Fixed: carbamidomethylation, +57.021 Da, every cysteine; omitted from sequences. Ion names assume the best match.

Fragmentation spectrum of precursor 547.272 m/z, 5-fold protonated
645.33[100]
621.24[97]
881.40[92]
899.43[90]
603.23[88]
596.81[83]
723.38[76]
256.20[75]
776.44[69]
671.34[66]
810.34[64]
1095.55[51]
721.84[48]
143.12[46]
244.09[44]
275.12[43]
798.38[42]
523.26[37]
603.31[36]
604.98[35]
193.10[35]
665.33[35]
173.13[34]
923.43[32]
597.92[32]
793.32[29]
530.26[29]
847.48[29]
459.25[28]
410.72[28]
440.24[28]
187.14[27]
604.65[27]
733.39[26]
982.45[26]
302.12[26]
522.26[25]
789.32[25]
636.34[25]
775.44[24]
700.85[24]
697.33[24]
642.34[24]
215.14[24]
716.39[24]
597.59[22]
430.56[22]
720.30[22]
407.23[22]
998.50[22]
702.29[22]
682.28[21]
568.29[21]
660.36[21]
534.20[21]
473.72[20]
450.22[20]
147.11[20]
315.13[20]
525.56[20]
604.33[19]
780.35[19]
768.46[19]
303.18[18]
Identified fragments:
275.12,b2+
302.12,b6-H2O++
303.18,y3+
430.56,y12+++
440.24,y4+
450.22,y8++
534.20,b5+
568.29,y5+
596.81,y11++
603.23,b6-H2O+
604.65,y17+++
604.98,y17+++ isotope
621.24,b6+
642.34,y18+++
645.33,y12++
671.34,y19+++
697.33,y6+
700.85,y13-NH3++
702.29,b7-H2O+
720.30,b7+
721.84,b14++
733.39,y21+++
789.32,b8-H2O+
798.38,y7+
899.43,y8+
998.50,y9+
1095.55,y10+
Interpretation: HHSDGSVSLSGHLQPPPVTTEQHGAR picked at isotope +1
Confidence: probable, 90%
Formula: C115H179N39O39
Share of listed intensity explained: 47%
Bond coverage: 16 of 25
Source protein: Tapasin (TAPBP, O15533)
Protein's organism: Homo sapiens
Order not shown by the fragments: S3-G5, S10-Q14, G24-R26

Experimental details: Taxon: Homo sapiens. Recorded for this sample: strain: NB4; material: cells; medium: RPMI-1640; method: label-free nanoLC-MS/MS, Q Exactive, Top10 HCD. Protease: trypsin. Fragmentation | HCD.